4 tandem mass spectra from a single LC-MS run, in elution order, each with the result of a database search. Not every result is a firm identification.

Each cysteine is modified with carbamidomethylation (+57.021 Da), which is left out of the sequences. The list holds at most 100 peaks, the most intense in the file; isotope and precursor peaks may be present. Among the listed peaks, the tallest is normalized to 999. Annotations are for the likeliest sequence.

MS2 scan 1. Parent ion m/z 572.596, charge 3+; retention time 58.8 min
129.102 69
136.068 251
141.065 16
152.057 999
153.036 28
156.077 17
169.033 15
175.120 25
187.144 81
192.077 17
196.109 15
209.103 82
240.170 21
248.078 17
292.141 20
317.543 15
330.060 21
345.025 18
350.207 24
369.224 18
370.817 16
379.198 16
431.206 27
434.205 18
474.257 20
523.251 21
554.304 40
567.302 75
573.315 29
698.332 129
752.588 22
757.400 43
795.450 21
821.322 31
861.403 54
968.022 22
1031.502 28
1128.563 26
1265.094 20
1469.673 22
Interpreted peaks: 156.077 [y1 +H] | 567.302 [y5] | 698.332 [y6 +M] | 861.403 [y7 +Y] | 431.206 [y7^2+] | 1031.502 [y9 +GI] | 1128.563 [y10 +P] | 209.103 [b2 +AH] | 292.141 [b3-H3PO4] | 757.400 [b8-H3PO4] | 379.198 [b8-H3PO4^2+]
ID: AHT(+79.97)PTPGIYMGRPTH (high) or AHTPT(+79.97)PGIYMGRPTH (very low)
Share of listed intensity explained: 21%
Cleavages seen: 7 of 14
Measured neutral mass: 1714.766 Da

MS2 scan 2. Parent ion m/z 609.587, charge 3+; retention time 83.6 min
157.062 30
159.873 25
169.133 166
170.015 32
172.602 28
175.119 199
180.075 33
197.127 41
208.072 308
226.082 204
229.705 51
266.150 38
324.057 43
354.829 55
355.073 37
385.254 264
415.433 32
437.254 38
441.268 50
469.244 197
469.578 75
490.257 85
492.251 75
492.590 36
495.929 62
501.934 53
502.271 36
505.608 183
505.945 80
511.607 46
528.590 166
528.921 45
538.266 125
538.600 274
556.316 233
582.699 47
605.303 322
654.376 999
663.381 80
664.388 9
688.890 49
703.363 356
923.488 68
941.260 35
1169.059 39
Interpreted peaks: 175.119 [y1 +R] | 385.254 [y3 +PI] | 490.257 [y8^2+] | 605.303 [y10^2+ +TE] | 703.363 [y12^2+ +PV] | 469.244 [y12^3+] | 441.268 [y8-H3PO4^2+] | 556.316 [y10-H3PO4^2+] | 654.376 [y12-H3PO4^2+] | 157.062 [b2-H3PO4] | 324.057 [b3-H3PO4] | 169.133 [int(PV-CO)] | 197.127 [int(PV)] | 469.578 [y12^3+ iso1]
ID: S(+79.97)SS(+79.97)PVTELASRS(+79.97)PIR (low) or SS(+79.97)S(+79.97)PVTELASRS(+79.97)PIR (very low) or S(+79.97)SS(+79.97)PVTELAS(+79.97)RSPIR (very low)
Measured neutral mass: 1825.739 Da

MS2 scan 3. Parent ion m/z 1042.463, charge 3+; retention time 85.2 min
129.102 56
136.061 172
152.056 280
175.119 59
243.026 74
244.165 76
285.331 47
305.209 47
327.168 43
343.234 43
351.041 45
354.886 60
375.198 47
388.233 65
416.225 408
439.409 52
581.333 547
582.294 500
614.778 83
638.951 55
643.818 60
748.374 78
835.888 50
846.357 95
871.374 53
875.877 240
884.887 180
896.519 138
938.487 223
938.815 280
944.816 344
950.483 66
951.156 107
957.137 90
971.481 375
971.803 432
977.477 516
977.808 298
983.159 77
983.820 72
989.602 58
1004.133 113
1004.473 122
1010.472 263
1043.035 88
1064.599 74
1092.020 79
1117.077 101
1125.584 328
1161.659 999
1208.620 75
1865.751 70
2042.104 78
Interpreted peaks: 175.119 [y1 +R] | 375.198 [y3 +AE] | 896.519 [y8] | 1064.599 [y10 +PA] | 1161.659 [y11 +P] | 581.333 [y11^2+] | 416.225 [b4] | 582.294 [b6-H3PO4] | 846.357 [b8-H3PO4] | 614.778 [b11-H3PO4^2+]
ID: SATRPS(+79.97)PS(+79.97)PERS(+79.97)STGPEPPAPTPLLAER (very low) or SATRPS(+79.97)PS(+79.97)PERSS(+79.97)TGPEPPAPTPLLAER (very low) or SATRPS(+79.97)PS(+79.97)PERSST(+79.97)GPEPPAPTPLLAER (very low)
Measured neutral mass: 3124.367 Da

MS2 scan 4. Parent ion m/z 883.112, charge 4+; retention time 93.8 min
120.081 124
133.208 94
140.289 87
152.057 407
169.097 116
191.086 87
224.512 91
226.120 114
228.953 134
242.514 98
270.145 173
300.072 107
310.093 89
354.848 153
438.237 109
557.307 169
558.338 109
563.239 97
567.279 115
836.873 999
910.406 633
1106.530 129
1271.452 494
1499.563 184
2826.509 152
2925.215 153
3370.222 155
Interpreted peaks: 558.338 [y5] | 169.097 [b2 +PA] | 270.145 [b3 +T] | 438.237 [b5 +PA] | 567.279 [b6 +E] | 1271.452 [b12] | 1499.563 [b14 +ID] | 836.873 [y15-H3PO4^2+] | 910.406 [y16-H3PO4^2+] | 120.081 [F immonium]
ID: PATPAEDDEDDDIDLFGS(+79.97)DNEEEDKEAAQLR (high)
Share of listed intensity explained: 57%
Cleavages seen: 7 of 30
Measured neutral mass: 3528.419 Da

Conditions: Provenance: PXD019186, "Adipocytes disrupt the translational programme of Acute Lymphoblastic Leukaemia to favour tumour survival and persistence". Sample origin: Homo sapiens. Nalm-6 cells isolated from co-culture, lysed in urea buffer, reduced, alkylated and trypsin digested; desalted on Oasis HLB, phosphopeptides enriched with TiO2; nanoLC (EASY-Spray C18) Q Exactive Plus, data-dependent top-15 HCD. The digestion used trypsin.